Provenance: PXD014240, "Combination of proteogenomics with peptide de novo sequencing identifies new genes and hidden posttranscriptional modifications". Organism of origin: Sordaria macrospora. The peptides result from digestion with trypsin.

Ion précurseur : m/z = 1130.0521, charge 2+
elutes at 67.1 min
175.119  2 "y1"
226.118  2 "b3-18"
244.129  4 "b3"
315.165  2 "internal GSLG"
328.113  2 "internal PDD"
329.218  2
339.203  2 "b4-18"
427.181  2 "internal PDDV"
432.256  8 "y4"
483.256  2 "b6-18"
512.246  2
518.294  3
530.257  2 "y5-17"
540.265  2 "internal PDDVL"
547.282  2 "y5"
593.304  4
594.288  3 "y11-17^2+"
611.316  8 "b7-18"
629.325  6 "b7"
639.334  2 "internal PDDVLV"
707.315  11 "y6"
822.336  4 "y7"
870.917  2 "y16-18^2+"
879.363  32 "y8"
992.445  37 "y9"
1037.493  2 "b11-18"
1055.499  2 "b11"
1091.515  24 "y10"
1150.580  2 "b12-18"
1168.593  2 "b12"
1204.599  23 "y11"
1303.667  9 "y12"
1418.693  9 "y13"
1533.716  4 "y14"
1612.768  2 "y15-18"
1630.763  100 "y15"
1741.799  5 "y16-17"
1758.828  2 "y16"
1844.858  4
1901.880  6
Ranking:
1. VGSLGSQPDDVLVLGDC(+57.02)DTGVR (99%)
Modifications: carbamidomethylation on C17
Calculated mass: 2258.0849 Da
Cleavages seen: 15 of 21
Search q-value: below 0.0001
Taxon: Sordaria macrospora
Observed mass: 2258.090 Da
Residues the ladder does not order: V1-S3, L4-S6, T19-V21